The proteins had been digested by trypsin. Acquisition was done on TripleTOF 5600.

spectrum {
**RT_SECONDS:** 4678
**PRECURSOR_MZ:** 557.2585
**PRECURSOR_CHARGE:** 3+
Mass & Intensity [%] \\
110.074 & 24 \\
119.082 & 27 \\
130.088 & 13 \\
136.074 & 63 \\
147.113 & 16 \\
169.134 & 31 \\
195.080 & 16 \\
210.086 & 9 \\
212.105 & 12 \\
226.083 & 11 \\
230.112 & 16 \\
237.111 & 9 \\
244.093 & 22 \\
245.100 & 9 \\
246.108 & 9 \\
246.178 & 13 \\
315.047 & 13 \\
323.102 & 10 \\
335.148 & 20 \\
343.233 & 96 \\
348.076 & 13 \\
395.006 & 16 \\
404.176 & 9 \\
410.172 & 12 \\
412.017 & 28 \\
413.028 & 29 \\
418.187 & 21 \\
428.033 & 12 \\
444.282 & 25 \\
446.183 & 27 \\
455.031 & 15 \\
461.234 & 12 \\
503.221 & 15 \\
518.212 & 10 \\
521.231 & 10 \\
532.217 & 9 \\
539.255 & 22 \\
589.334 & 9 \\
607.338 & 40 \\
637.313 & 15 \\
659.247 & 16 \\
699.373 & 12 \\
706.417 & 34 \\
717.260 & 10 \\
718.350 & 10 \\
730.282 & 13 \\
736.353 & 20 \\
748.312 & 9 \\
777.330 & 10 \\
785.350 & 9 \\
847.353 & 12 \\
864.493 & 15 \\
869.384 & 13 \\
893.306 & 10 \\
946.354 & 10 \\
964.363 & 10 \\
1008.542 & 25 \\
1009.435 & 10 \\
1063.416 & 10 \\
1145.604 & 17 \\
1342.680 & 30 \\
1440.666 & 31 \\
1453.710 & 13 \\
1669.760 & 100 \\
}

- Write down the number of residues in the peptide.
  16 residues long.

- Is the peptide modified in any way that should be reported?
  Modified: yes (phosphorylation on S3).

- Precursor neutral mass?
  By the relation M = (m/z − 1.00728) × 3, M is 1668.754 Da.

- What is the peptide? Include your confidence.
  TQS(+79.97)GAHGSSAVYTPVK (prob. 90%) / T(+79.97)QSGAHGSSAVYTPVK (prob. 5%)
The peaks do not settle the modification site.

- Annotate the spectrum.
  147.11 = y1, 246.18 = y2, 343.23 = y3, 444.28 = y4, 607.34 = y5, 706.42 = y6, 864.49 = y8, 1008.54 = y10, 1145.60 = y11, 1440.67 = y14, 230.11 = b2, 893.31 = b9, 964.36 = b10, 1063.42 = b11, 532.22 = b11^2, 130.09 = y1-NH3, 589.33 = y5-H2O, 1342.68 = y14-H3PO4, 212.11 = b2-H2O, 323.10 = b6-NH3^2, 946.35 = b10-H2O, 1669.76 = precursor, 246.11 = internal-SSA, 110.07 = immonium H, 136.07 = immonium Y

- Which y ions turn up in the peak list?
  y1, y2, y3, y4, y5, y6, y8, y10, y11 and y14.

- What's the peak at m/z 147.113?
  The peak at m/z 147.113 comes from y1, that is, the last residue (K), charge 1+.